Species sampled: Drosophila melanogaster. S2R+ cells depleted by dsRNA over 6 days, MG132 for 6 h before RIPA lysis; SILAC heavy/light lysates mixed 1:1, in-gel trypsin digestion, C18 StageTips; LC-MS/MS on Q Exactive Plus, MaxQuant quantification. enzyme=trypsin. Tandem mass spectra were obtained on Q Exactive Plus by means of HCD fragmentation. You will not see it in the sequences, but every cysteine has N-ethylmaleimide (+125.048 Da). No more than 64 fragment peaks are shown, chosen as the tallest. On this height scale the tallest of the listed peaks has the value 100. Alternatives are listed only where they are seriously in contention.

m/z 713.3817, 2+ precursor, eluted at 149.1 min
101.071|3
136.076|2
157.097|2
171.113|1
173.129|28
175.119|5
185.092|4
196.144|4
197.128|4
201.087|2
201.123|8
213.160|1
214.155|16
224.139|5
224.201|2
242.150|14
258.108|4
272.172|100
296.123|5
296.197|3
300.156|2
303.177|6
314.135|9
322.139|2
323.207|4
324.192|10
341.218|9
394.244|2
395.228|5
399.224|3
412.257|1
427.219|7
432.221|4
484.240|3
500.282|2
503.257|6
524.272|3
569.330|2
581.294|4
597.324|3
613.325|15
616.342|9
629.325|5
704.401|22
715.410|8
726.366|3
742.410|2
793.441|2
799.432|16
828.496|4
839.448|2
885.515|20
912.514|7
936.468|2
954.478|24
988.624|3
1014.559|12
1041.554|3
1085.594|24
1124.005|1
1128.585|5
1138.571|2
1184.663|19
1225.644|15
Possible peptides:
1. TVPSELGLELDPR | 0.99
Modified residues: none | Calculated mass: 1424.7511 Da | Error: -1.6 ppm | Backbone bonds with an ion: 10 of 12 | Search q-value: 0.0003 | Neutral mass: 1424.749 Da | Order not shown by the fragments: T1-V2, L10-D11
Annotated peaks:
272.172 y2
173.129 a2
799.432 y7
1225.644 y11
613.325 y11++
314.135 int(PSE)
201.123 b2
427.219 int(PSEL)
912.514 y8
175.119 y1
296.123 int(PSE-H2O)
1128.585 y10
629.325 y5
597.324 int(PSELGL)
1041.554 y9
484.240 int(PSELG)
300.156 int(ELG)
742.410 y6
500.282 y4
Likely co-fragmented peptide: QLVAEGLVLAEQR, charge 2, m/z 713.41; its peaks: b2 242.150, y2 303.177, b3 341.218, b4 412.257, y3 432.221, y4 503.257, y5 616.342, y6 715.410, y7 828.496, y8 885.515, y9 1014.559, y10 1085.594, y11 1184.663